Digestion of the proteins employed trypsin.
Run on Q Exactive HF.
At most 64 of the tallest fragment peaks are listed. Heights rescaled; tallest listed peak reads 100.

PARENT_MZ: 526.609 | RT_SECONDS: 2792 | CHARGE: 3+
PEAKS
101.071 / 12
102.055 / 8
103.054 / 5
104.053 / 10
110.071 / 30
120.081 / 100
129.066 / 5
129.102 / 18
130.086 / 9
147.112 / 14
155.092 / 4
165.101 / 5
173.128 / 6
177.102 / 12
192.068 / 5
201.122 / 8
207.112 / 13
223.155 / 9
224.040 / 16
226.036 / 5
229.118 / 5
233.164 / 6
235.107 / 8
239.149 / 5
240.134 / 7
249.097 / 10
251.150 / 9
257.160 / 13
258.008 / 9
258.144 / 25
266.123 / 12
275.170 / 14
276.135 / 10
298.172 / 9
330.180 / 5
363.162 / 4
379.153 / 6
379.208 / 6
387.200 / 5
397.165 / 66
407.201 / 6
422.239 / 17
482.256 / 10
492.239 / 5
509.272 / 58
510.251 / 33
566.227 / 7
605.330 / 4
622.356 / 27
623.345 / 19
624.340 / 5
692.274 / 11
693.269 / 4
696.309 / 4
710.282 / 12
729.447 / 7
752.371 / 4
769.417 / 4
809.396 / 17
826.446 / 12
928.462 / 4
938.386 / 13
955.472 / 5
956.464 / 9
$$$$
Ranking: {"MQHIIEGFLSFQK": 0.99}
Molecular formula: C73H112N18O19S | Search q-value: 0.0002 | Measured neutral mass: 1576.805 Da
Ions assigned: {"imm(F)": 120.081, "b3": 397.165, "y4": 509.272, "b4": 510.251, "imm(H)": 110.071, "y5": 622.356, "y2-17": 258.144, "y1-18": 129.102, "b7": 809.396, "y3": 422.239, "y2": 275.170, "y1": 147.112, "SF-28 internal": 207.112, "y2-18": 257.160, "imm(Q)": 101.071, "y7": 826.446, "QH internal": 266.123, "imm(M)": 104.053, "FQ internal": 276.135, "a4": 482.256, "HI-28 internal": 223.155, "b8": 956.464, "HI internal": 251.150, "y1-17": 130.086, "LS internal": 201.122, "SF internal": 235.107, "imm(E)": 102.055, "QHI internal": 379.208, "b3-18": 379.153, "LS-28 internal": 173.128, "b4-18": 492.239, "b6": 752.371, "b5-18": 605.330, "y6": 769.417}